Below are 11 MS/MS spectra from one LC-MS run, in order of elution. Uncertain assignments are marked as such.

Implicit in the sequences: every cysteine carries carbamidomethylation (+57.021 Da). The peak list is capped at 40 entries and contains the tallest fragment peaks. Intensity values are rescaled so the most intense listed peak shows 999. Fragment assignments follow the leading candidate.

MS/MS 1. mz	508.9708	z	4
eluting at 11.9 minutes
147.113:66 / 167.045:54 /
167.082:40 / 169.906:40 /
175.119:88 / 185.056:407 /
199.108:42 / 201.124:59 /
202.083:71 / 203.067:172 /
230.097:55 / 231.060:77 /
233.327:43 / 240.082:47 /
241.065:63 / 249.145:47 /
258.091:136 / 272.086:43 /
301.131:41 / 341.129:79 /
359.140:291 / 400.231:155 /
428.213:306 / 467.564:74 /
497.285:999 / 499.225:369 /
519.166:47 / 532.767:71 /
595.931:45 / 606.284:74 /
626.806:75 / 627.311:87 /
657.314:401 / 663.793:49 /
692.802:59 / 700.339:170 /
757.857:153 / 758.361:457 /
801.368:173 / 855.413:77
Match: unidentified

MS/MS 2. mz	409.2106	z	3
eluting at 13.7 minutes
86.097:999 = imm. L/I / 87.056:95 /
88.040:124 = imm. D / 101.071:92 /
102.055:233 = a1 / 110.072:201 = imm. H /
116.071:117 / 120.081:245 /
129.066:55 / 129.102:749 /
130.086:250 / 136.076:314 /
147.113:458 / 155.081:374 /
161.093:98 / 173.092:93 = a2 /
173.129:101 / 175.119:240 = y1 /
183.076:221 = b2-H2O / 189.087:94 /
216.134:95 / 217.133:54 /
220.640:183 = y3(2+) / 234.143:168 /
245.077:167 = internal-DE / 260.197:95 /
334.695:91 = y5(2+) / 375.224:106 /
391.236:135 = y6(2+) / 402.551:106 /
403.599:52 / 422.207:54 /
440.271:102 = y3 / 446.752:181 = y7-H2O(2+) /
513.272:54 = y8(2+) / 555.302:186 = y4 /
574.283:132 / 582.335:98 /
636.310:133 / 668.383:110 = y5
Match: EADELIDHKR
P(correct): 95%
Other contenders: n/a
PTMs: none
Monoisotopic mass: 1224.6099 Da

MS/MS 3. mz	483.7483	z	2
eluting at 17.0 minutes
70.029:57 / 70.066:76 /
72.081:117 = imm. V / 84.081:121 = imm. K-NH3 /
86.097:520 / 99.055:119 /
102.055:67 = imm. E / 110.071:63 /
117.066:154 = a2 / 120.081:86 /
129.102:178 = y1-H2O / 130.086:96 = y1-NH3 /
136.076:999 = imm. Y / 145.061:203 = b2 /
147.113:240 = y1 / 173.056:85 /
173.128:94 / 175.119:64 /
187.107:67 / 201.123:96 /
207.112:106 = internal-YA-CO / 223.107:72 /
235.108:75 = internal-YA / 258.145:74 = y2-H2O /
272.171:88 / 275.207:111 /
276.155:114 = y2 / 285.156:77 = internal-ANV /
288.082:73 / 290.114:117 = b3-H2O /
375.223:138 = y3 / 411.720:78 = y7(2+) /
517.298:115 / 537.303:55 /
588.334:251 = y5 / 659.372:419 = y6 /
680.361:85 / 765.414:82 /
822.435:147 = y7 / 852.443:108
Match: GSYANVVEK
P(correct): 95%
Other contenders: n/a
PTMs: none
Monoisotopic mass: 965.4818 Da

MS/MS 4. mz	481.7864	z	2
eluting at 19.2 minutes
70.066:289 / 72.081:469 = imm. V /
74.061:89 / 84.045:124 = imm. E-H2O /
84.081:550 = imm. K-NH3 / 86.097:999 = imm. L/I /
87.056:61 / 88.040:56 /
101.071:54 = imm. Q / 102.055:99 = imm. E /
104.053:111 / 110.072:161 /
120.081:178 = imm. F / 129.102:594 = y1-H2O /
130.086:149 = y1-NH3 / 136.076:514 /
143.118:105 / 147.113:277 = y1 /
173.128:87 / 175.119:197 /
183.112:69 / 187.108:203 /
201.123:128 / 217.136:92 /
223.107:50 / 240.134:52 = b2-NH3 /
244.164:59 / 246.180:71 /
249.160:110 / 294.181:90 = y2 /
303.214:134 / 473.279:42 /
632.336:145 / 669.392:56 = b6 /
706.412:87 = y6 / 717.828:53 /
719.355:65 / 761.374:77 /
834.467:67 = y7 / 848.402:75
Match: KQAEVLFK
P(correct): 75%
Other contenders: n/a

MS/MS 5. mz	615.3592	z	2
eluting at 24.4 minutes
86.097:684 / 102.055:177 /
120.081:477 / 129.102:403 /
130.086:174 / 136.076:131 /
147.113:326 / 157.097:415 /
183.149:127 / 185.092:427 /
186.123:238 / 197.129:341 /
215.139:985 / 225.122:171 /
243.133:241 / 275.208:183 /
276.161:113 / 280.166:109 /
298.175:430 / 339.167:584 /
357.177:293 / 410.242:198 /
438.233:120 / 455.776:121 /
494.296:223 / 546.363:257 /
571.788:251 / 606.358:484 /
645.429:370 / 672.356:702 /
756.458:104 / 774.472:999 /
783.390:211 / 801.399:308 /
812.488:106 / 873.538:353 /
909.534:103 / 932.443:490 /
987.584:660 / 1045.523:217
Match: unidentified
A peptide near this m/z would explain some peaks: SPLMEPEAVEK, 2+, precursor 615.31. Ions: y1 (147.11), b2 (185.09), b3 (298.18), y6 (672.36), y7 (801.40), y8 (932.44), y9 (1045.52)

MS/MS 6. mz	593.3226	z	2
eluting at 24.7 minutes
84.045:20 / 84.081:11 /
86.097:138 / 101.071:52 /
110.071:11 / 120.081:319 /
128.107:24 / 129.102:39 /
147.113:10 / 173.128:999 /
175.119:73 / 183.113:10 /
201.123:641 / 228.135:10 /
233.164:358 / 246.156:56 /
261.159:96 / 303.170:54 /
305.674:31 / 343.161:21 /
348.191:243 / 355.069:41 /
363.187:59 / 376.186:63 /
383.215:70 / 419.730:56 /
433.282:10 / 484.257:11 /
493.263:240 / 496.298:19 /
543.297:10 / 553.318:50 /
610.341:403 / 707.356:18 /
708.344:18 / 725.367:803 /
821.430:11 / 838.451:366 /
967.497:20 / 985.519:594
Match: no reliable match

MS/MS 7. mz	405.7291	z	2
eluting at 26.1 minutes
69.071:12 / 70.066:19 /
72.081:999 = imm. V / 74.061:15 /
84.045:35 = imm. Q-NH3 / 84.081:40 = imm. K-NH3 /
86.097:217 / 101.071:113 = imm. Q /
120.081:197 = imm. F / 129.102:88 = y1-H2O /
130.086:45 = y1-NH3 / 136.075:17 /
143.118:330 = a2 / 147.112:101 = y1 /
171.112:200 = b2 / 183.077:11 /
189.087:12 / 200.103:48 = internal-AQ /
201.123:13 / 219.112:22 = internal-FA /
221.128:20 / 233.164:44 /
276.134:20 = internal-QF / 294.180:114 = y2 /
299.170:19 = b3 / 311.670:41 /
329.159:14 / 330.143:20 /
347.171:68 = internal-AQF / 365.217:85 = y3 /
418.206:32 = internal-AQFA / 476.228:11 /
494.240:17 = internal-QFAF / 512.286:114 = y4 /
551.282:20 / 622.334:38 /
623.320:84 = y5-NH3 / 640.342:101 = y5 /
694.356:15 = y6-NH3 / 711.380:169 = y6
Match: VAQFAFK
P(correct): 98%
Other contenders: n/a
PTMs: none
Monoisotopic mass: 809.4436 Da

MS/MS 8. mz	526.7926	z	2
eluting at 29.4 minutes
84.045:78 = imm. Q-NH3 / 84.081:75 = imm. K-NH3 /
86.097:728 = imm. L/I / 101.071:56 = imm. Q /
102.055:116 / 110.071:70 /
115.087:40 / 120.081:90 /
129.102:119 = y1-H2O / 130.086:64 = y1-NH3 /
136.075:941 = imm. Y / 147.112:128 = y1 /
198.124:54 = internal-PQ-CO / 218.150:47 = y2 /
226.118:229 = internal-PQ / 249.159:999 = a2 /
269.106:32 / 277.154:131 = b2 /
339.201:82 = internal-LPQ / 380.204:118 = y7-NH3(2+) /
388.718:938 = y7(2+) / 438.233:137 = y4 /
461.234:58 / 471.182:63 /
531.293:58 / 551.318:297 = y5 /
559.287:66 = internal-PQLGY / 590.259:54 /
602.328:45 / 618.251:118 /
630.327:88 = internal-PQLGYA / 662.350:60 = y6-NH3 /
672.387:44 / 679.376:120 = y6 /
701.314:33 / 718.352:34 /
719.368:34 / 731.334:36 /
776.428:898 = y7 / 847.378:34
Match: YLPQLGYAK
P(correct): 95%
Other contenders: n/a
PTMs: none
Monoisotopic mass: 1051.5702 Da
Another precursor seems to contribute: HMMAFIEQEANEK, 3+, precursor 526.57. Ions: b2 (269.11), y4 (461.23), b4 (471.18), b5 (618.25), b6 (731.33), y7 (847.38)

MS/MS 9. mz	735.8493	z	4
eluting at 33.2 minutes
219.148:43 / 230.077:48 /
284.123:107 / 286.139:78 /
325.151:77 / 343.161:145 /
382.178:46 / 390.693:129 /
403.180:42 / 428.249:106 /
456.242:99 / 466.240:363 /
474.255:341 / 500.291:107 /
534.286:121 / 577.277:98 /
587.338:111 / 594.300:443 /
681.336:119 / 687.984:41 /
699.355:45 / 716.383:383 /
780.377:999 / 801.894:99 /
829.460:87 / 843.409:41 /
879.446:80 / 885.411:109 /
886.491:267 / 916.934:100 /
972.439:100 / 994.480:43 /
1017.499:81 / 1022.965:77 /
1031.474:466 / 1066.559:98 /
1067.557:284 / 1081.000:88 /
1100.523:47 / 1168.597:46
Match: no confident match

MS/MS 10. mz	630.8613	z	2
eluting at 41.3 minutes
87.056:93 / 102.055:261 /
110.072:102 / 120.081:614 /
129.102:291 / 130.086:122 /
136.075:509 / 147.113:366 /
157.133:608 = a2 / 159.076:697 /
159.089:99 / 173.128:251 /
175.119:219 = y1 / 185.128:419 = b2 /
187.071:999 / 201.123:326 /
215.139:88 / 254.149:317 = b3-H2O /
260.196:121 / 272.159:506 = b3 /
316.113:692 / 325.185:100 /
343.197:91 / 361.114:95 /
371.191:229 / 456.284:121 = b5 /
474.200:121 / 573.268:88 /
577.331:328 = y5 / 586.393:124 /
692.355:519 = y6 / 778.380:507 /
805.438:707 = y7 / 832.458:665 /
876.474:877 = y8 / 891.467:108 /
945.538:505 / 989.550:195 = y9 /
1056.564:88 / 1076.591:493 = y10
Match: ALSLALDLTTSR
P(correct): 99%
Other contenders: n/a
PTMs: none
Monoisotopic mass: 1259.7085 Da

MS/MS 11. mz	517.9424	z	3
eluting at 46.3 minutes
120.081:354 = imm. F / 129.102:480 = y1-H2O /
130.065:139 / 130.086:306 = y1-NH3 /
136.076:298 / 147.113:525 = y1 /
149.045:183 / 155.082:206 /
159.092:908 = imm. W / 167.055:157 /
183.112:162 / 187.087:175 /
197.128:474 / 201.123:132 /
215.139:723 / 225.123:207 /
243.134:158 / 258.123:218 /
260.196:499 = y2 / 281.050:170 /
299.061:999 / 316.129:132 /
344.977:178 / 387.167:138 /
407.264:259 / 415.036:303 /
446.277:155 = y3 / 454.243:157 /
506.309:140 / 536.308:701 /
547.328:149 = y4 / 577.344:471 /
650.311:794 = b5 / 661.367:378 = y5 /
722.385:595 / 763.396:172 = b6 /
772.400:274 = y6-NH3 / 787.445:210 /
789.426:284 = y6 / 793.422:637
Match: KFWGMLQNTWIK
P(correct): 99%
Other contenders: n/a
PTMs: none
Monoisotopic mass: 1550.8068 Da

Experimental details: Comparative proteomics of salivary glands from two phytophagous stink bugs, the invasive brown marmorated stink bug and the native southern green stink bug, to characterise salivary proteins potentially involved in plant-insect interactions. Salivary glands were dissected from mature females of each species and analysed by LC-MS/MS. Sample conditions: material: salivary glands (mature females); extract: soluble protein, trypsin digest. Cleavage enzyme: trypsin. Analysis was carried out on Q Exactive Plus.